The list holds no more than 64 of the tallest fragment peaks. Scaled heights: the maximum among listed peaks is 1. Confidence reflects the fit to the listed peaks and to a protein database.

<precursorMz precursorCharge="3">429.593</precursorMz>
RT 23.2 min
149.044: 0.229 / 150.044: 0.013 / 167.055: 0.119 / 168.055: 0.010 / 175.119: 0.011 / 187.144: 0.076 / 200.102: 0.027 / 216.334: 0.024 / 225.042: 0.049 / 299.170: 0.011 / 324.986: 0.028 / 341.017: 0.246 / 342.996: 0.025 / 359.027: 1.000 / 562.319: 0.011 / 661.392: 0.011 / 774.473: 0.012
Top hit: TIAQVLVHLHR - 90%
Mods: none; Share of listed intensity explained: 6%; Cleavages seen: 4 of 10; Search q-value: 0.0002; Species: Mus musculus; Measured neutral mass: 1285.757 Da; Order taken from the database: T1-V5, H8-H10
Peaks accounted for:
149.044: 0.229 ? / 150.044: 0.013 ? / 167.055: 0.119 ? / 168.055: 0.010 ? / 175.119: 0.011 y1 / 187.144: 0.076 a2 / 200.102: 0.027 ? / 216.334: 0.024 ? / 225.042: 0.049 ? / 299.170: 0.011 ? / 324.986: 0.028 ? / 341.017: 0.246 ? / 342.996: 0.025 ? / 359.027: 1.000 ? / 562.319: 0.011 y4 / 661.392: 0.011 y5 / 774.473: 0.012 y6

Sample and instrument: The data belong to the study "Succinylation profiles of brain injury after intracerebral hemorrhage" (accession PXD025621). Sample: Mus musculus. Proteins were cut into peptides with trypsin. The instrument in this experiment was Q Exactive HF; ions were fragmented by HCD.